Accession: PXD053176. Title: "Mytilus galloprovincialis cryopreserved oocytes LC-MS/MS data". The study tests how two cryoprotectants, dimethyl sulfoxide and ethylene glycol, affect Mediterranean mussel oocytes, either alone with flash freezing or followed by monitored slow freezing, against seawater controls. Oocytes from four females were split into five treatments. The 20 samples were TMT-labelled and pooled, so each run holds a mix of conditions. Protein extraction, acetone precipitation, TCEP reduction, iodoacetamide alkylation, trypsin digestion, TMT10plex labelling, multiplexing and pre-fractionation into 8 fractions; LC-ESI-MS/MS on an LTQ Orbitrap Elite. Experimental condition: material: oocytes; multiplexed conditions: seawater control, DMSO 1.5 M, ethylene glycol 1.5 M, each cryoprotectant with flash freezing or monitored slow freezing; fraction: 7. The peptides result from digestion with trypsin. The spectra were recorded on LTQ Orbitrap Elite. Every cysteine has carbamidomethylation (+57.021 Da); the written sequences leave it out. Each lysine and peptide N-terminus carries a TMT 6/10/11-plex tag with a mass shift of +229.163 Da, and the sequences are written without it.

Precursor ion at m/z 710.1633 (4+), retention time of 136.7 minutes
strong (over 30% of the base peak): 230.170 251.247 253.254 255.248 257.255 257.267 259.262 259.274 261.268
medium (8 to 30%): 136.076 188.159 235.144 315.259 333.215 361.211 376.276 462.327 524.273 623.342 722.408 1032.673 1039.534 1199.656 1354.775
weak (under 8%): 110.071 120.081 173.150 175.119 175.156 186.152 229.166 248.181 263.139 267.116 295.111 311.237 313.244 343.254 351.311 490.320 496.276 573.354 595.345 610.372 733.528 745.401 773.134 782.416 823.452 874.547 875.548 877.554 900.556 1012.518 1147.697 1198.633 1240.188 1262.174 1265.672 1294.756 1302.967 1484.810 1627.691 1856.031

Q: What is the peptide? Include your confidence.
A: MYVVTTDFKFDGELKK (prob. 99%)

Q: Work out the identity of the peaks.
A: 120.081 -> imm F, 136.076 -> imm Y, 230.170 -> whole tag, 333.215 -> a1+, 361.211 -> b1+, 376.276 -> y1+, 496.276 -> a2+, 524.273 -> b2+, 595.345 -> a3+, 623.342 -> b3+, 722.408 -> b4+, 733.528 -> y2+, 823.452 -> b5+, 1032.673 -> y5+, 1039.534 -> b7+, 1147.697 -> y6+, 1294.756 -> y7+

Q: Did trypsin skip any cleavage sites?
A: Missed cleavage count: 2; located after K9 and K15.

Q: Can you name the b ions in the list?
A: b1, b2, b3, b4, b5 and b7.

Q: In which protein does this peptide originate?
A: VWFD domain-containing protein (MGAL_10B092382A, A0A8B6HNF8), residues 882 to 897.